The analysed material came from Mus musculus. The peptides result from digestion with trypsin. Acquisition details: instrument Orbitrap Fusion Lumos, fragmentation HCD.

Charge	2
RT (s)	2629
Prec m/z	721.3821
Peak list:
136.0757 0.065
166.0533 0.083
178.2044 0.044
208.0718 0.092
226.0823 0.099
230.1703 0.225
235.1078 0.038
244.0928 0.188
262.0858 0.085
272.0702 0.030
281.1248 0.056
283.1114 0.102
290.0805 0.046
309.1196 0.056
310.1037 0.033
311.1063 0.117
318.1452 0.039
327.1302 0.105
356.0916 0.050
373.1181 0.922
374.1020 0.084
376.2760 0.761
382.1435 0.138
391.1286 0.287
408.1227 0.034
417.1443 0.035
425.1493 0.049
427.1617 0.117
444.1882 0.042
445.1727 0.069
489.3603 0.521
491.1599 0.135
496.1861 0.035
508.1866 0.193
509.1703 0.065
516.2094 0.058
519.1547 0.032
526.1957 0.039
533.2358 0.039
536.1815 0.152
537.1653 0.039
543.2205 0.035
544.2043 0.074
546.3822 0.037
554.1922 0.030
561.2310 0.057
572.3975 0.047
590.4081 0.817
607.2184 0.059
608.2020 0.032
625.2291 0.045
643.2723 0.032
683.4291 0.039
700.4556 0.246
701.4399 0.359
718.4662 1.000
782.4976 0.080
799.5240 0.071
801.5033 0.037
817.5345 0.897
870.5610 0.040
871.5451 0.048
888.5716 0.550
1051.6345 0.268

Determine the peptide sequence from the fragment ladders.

The precursor ion at m/z 721.3821 carries charge 2+, so its neutral mass is 1440.750 Da.

y-ion ladder, read starting at the C-terminus, from H2O plus a proton (19.018):
y1 376.2760: +357.2582 = K(+229.16)
y2 489.3603: +113.0843 = L/I
y3 590.4081: +101.0478 = T
y4 718.4662: +128.0581 = Q
y5 817.5345: +99.0683 = V
y6 888.5716: +71.0371 = A
y7 1051.6345: +163.0629 = Y
From the final y ion to the full peptide (MH+): 390.12 = an unassigned stretch

The b series is read from the N-terminus and starts from a proton (1.007):
b2 244.0928: +243.0855 = possibly D + Q, or E + N, or G + W
b3 391.1286: +147.0358 = M(+15.99)
b4 554.1922: +163.0636 = Y
b5 625.2291: +71.0369 = A

Putting the steps together: <gap 243.0855>M[+15.9949]YAVQTLK[+229.1629]. This is not a full sequence. Any L could be I.

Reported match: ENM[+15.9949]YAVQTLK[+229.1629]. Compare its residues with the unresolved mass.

EN weighs 243.086, for the gap of 243.0855.
Its calculated mass is 1440.749 Da, and the precursor gives 1440.750.

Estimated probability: 99%
Matched peaks: Y immonium = 136.0757, b2-H2O+ = 226.0823, tag ion = 230.1703, internal YA = 235.1078, b2+ = 244.0928, internal NM[+15.9949] = 262.0858, internal M[+15.9949]Y-CO = 283.1114, internal M[+15.9949]Y = 311.1063, b3-CH4SO+ = 327.1302, b3-H2O+ = 373.1181, b3-NH3+ = 374.1020, y1+ = 376.2760, internal M[+15.9949]YA = 382.1435, b3+ = 391.1286, internal NM[+15.9949]Y = 425.1493, y2+ = 489.3603, internal NM[+15.9949]YA = 496.1861, a4+ = 526.1957, b4-H2O+ = 536.1815, b4-NH3+ = 537.1653, b4+ = 554.1922, b5-CH4SO+ = 561.2310, y3-H2O+ = 572.3975, y3+ = 590.4081, b5-H2O+ = 607.2184, b5-NH3+ = 608.2020, b5+ = 625.2291, y4-H2O+ = 700.4556, y4-NH3+ = 701.4399, y4+ = 718.4662, y5-H2O+ = 799.5240, y5+ = 817.5345, y6-H2O+ = 870.5610, y6-NH3+ = 871.5451, y6+ = 888.5716, y7+ = 1051.6345